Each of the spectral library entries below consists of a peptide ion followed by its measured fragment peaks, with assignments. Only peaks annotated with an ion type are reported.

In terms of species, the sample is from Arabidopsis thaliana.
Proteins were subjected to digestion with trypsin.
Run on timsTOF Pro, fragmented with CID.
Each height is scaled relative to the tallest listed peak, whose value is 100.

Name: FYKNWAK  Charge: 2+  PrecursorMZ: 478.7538
956.4991 [24] parent
809.4410 [100] y(6)
646.3690 [61] y(5)
439.2419 [7] b(3)
404.2366 [15] y(3)
Probability: 85%

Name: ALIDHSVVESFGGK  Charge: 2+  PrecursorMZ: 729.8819
1458.7760 [100] parent
1274.6504 [12] y(12)
1161.5746 [11] y(11)
1046.5347 [5] y(10)
964.5091 [2] b(9)
909.4747 [6] y(9)
694.3747 [3] y(13)^2+
637.3455 [6] b(6)
624.3029 [5] y(6)
550.3099 [4] b(5)
523.7779 [5] y(10)^2+
Probability: 99%